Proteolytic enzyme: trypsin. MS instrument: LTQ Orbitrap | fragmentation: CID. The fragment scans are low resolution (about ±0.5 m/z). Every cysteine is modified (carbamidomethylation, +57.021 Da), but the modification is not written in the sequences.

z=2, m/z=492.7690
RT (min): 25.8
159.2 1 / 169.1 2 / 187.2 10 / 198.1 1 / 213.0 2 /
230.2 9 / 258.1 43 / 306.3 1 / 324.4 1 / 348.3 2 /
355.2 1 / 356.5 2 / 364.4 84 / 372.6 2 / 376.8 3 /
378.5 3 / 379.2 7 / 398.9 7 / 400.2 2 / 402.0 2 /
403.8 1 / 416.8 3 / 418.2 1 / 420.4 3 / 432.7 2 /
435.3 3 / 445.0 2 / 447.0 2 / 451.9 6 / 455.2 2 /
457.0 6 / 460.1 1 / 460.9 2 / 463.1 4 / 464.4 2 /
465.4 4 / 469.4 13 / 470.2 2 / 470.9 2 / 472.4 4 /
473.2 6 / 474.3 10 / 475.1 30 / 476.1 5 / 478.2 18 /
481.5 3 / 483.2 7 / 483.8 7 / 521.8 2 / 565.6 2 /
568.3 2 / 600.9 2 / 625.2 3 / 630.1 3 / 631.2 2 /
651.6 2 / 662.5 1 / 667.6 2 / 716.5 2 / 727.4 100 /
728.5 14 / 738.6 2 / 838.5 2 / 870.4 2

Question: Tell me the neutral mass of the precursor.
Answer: Using (m/z − 1.00728) × 2, the mass is 983.523 Da.

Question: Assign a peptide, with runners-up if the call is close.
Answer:
- AWPGGVGNVK [99%]

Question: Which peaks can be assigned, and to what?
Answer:
- 230.2: a(2)
- 258.1: b(2)
- 364.4: y(8)²⁺
- 400.2: y(4)-NH3
- 469.4: b(5)
- 483.8: prec-H2O²⁺
- 625.2: b(7)
- 727.4: y(8)
- 728.5: y(8) 13C